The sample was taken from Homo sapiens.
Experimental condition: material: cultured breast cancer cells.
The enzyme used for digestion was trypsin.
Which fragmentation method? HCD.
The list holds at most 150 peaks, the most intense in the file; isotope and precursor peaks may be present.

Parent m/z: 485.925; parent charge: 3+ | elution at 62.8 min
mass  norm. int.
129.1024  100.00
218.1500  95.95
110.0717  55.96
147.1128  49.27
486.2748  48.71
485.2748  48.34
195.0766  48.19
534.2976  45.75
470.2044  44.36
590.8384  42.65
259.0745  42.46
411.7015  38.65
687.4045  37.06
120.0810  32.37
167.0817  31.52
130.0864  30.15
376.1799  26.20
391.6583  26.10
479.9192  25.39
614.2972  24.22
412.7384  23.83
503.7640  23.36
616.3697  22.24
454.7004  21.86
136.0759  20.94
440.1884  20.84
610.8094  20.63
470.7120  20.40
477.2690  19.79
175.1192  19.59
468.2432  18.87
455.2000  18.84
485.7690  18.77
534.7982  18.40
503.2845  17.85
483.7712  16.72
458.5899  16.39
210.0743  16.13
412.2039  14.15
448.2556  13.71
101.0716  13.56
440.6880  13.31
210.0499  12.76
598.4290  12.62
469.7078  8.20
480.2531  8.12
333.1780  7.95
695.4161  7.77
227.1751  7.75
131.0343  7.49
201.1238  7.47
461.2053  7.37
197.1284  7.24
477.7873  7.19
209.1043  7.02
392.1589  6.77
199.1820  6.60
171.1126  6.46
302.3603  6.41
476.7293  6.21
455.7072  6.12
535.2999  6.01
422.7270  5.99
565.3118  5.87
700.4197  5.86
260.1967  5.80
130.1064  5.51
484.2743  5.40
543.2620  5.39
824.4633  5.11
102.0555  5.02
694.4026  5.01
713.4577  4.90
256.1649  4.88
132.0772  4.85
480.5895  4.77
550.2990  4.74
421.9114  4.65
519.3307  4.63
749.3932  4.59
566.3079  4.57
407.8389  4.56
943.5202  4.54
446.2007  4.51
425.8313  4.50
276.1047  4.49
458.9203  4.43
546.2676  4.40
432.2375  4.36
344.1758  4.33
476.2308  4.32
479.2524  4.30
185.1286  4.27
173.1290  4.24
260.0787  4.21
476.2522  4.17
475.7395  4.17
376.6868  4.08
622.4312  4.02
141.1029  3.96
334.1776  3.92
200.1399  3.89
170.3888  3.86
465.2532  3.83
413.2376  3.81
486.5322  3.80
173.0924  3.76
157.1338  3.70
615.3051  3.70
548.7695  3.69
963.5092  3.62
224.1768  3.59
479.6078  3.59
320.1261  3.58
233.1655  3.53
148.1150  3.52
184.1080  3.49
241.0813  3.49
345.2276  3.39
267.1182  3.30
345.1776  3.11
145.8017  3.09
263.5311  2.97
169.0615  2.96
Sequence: QM(ox)LTAAHALAVDAK
Confidence in the match: near certain, 99%
Modified residues: oxidation on M2
Molecular formula: C62H106N18O20S
Calculated monoisotopic mass: 1454.7551 Da
Explained intensity: 54%
Backbone bonds with an ion: 11 of 13
From protein: Focal adhesion kinase 1 (PTK2, Q05397)
Position in protein: 1019-1032
Organism: Homo sapiens
Order not fixed by the main ion series: Q1-M2, A10-V11
Ion assignments: 147.1128 -> y1, 218.1500 -> y2, 333.1780 -> y3, 503.2845 -> y5, 616.3697 -> y6, 687.4045 -> y7, 824.4633 -> y8, 412.7384 -> y8^2+, 448.2556 -> y9^2+, 483.7712 -> y10^2+, 534.2976 -> y11^2+, 590.8384 -> y12^2+, 276.1047 -> b2, 129.1024 -> y1-H2O, 130.0864 -> y1-NH3, 200.1399 -> y2-H2O, 201.1238 -> y2-NH3, 259.0745 -> b2-NH3, 543.2620 -> b5-H2O, 614.2972 -> b6-H2O, 376.1799 -> b7-H2O^2+, 411.7015 -> b8-H2O^2+, 468.2432 -> b9-H2O^2+, 503.7640 -> b10-H2O^2+, 610.8094 -> b12-H2O^2+, 101.0716 -> a1, 479.9192 -> prec-H2O^3+, 157.1338 -> int. AL-CO, 171.1126 -> int. AV, 173.0924 -> int. TA, 185.1286 -> int. AL, 209.1043 -> int. AH, 256.1649 -> int. ALA, 110.0717 -> immonium H, 130.1064 -> y1-H2O iso1, 148.1150 -> y1 iso1, 260.0787 -> b2-NH3 iso1, 412.2039 -> b8-H2O^2+ iso1, 413.2376 -> y8^2+ iso1, 480.2531 -> prec-H2O^3+ iso1, 480.5895 -> prec-H2O^3+ iso2, 484.2743 -> y10^2+ iso1, 534.7982 -> y11^2+ iso1, 535.2999 -> y11^2+ iso2, 615.3051 -> b6-H2O iso1